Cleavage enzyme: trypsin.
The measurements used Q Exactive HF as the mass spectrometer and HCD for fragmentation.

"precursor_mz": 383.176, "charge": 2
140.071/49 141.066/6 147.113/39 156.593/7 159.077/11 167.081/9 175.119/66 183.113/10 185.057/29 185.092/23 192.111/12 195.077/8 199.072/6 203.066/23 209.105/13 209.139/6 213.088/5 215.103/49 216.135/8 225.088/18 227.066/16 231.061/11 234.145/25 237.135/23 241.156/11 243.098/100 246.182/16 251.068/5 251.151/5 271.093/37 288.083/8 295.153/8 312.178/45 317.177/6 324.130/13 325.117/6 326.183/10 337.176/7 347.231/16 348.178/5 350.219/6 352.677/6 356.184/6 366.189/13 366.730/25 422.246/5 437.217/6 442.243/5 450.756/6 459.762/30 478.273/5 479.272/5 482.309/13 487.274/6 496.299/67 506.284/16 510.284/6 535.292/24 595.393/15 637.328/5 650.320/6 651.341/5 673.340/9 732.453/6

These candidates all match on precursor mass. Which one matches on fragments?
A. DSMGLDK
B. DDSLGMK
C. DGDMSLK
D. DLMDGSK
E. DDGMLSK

E - DDGMLSK. The number of matched b and y ions is 3 for A, 4 for B, 5 for C, 3 for D and 8 for E.

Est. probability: 99%
Peak annotations: 147.113 = y1, 234.145 = y2, 347.231 = y3, 478.273 = y4, 535.292 = y5, 650.320 = y6, 231.061 = b2, 288.083 = b3, 216.135 = y2-H2O, 203.066 = a2